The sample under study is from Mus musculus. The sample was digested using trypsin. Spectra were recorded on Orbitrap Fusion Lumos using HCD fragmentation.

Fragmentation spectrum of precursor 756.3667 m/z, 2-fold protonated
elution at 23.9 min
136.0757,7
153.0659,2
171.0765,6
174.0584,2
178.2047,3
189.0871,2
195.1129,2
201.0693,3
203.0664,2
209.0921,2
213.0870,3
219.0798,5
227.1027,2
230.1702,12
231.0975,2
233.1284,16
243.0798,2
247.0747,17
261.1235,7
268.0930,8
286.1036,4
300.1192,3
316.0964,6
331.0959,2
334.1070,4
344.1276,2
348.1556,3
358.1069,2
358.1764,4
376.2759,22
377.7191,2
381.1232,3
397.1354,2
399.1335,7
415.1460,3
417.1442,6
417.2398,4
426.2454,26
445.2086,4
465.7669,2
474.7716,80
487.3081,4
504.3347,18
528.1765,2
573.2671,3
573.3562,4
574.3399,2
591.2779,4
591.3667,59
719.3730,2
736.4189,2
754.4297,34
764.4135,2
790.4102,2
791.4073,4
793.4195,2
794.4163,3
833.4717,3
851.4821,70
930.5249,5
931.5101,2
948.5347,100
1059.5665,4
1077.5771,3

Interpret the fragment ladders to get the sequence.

The 2+ precursor ion, m/z 756.3667, has neutral mass 1510.719 Da.

y ions: C-terminus first, starting mass water plus a proton (19.018):
y1 376.2759: +357.2581 = K(+229.16)
y2 504.3347: +128.0588 = Q
y3 591.3667: +87.0320 = S
y4 754.4297: +163.0630 = Y
y5 851.4821: +97.0524 = P
y6 948.5347: +97.0526 = P
y7 1077.5771: +129.0424 = E
From the last y ion to the intact peptide (MH+): 434.15 = a stretch of undetermined residues

b ions in order from the N-terminus, measured from a proton (1.007):
b2 247.0747: +246.0674 = a gap that fits D + M (order open)
b3 334.1070: +87.0323 = S

Across the two ladders, b 334.1070 to the complement of y 1077.5771: 101.05 = T

So far the sequence reads {246.0674}STEPPYSQK[TMT6plex], with masses in place of the unread parts.

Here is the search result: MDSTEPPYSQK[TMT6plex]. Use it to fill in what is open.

MD accounts for the 246.0674 gap (calc. 246.067).
Peptide mass: 1510.718 Da (calculated).

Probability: 99%
Fragment assignments:
376.2759  y1
504.3347  y2
591.3667  y3
754.4297  y4
851.4821  y5
426.2454  y5++
948.5347  y6
474.7716  y6++
1077.5771  y7
247.0747  b2
334.1070  b3
487.3081  y2-NH3
573.3562  y3-H2O
574.3399  y3-NH3
736.4189  y4-H2O
833.4717  y5-H2O
417.2398  y5-H2O++
930.5249  y6-H2O
931.5101  y6-NH3
465.7669  y6-H2O++
1059.5665  y7-H2O
316.0964  b3-H2O
417.1442  b4-H2O
219.0798  a2
171.0765  ST-H2O internal
189.0871  ST internal
195.1129  PP internal
203.0664  DS internal
209.0921  EP-H2O internal
213.0870  TE-H2O internal
227.1027  EP internal
231.0975  TE internal
233.1284  PY-CO internal
261.1235  PY internal
348.1556  PYS internal
358.1764  PPY internal
445.2086  PPYS internal
573.2671  PPYSQ internal
136.0757  imm Y
230.1702  intact tag